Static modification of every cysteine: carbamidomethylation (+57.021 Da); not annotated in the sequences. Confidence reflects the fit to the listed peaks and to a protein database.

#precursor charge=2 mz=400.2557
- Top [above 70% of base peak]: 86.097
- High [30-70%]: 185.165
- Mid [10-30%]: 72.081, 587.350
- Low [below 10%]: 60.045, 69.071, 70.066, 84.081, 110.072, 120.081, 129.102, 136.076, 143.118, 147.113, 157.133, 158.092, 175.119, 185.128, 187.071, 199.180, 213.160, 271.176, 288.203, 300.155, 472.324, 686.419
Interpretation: IVDALIR
Reliability: fair
Alternatives: IVDAIIR (speculative)
Observed mass: 798.497 Da
Fragment matches under the best match: 72.081 is imm(V); 86.097 is imm(L/I); 157.133 is int. AL-CO; 158.092 is y1-NH3+; 175.119 is y1+; 185.128 is int. AL; 185.165 is a2+; 187.071 is int. DA; 213.160 is b2+; 271.176 is y2-NH3+; 288.203 is y2+; 300.155 is int. DAL; 472.324 is y4+; 587.350 is y5+; 686.419 is y6+

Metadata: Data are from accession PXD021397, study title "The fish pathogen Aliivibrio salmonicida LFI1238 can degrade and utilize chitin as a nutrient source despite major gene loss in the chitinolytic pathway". Sample: Aliivibrio salmonicida LFI1238. Experimental condition: strain: LFI1238; medium: minimal medium with 1% beta-chitin as sole carbon source; time: mid-exponential phase. The proteins had been digested by trypsin. Mass spectrometer Q Exactive, fragmentation HCD.